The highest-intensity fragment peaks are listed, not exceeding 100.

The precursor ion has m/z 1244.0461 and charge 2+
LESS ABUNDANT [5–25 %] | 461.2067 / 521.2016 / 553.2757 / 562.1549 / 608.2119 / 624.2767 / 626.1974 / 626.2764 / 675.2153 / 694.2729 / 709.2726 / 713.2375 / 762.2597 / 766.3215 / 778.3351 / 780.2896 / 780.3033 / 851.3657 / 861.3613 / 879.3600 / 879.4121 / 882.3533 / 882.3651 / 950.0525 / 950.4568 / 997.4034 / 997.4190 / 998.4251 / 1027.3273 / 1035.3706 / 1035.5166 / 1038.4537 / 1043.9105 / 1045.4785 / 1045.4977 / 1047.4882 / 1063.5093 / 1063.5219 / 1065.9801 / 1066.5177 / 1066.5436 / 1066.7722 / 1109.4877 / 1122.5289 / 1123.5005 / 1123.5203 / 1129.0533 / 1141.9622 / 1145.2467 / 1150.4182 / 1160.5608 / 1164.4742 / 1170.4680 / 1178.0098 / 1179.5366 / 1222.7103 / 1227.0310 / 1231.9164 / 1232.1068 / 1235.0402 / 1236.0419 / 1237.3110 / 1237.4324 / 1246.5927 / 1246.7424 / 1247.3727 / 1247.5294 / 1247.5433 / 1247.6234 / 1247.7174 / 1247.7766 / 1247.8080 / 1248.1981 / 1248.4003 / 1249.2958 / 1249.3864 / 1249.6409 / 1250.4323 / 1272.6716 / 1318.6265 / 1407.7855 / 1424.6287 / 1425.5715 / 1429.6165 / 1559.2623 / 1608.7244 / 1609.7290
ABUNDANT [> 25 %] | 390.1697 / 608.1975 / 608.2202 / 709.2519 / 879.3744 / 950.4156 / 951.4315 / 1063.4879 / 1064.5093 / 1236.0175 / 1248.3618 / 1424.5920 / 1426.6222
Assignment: GGASGYDTAVALPASGDDEEYAKEN
ID confidence: very strong
Modifications: none | Molecular formula: C104H155N27O44 | Calculated monoisotopic mass: 2486.0721 Da | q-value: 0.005 | Termini: one end was not made by the enzyme
Labelled peaks: y5 624.28, y7 882.37, y8 997.40, y13 1424.59, y15 1608.72, b7 608.22, b8 709.27, b9 780.30, b10 879.37, b11 950.42, b12 1063.51, b13 1160.56, b15 1318.63, b24++ 1178.01, b10-H2O 861.36, b12-H2O 1045.50, a12 1035.52, p-H2O++ 1235.04, b11 M+1 951.43, y15 M+1 1609.73

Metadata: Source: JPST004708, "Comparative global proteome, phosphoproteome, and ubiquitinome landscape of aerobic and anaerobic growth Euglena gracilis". The sample was prepared from Euglena gracilis. Euglena gracilis cells were grown aerobically in nitrogen-free medium and then shifted to sealed, dark, non-shaken anaerobic incubation for 2 days, to study metabolic adaptation to anoxia. Global proteome, phosphoproteome and ubiquitome were profiled with three biological replicates per condition; these runs are the ubiquitinome (K-GG enriched) set. Experimental condition: strain: NIES-48; material: cells; treatment: aerobic; medium: nitrogen-free modified Cramer-Myers medium pH 3.5; extract: K-epsilon-GG ubiquitin remnant peptide enrichment; method: timsTOF HT, 60 min gradient, DDA. Proteins were subjected to digestion with trypsin.